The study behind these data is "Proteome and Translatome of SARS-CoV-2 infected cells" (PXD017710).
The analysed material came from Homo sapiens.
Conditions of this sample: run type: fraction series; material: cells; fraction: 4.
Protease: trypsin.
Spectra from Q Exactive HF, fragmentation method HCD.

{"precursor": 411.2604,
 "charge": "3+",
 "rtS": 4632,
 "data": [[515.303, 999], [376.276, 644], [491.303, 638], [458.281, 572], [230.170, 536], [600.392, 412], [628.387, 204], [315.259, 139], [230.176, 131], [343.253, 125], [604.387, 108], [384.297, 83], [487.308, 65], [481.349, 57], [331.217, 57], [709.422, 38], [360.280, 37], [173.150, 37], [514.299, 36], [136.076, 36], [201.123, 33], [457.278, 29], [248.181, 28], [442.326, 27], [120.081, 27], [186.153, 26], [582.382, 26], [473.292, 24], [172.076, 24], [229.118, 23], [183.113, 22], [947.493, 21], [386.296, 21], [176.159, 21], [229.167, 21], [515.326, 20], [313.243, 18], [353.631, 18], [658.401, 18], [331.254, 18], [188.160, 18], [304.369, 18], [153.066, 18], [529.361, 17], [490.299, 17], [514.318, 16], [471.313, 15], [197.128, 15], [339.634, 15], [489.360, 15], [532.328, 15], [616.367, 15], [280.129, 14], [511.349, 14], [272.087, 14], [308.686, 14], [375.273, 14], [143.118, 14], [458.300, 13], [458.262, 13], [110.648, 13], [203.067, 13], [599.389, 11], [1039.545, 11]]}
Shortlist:
  [+229.1629]-IDGIIDK[+229.1629] - 95%
Elemental formula: C50[13C]8H100N10[15N]2O16
Matched intensity: 78%
Bonds covered: 6 of 6
Matched peaks:
m/z 376.28: y1+
m/z 491.30: y2+
m/z 604.39: y3+
m/z 343.25: b1+
m/z 458.28: b2+
m/z 515.30: b3+
m/z 628.39: b4+
m/z 473.29: y2-H2O+
m/z 315.26: a1+
m/z 487.31: a3+
m/z 600.39: a4+
m/z 201.12: int(ID-CO)
m/z 229.12: int(ID)
m/z 230.17: tag ion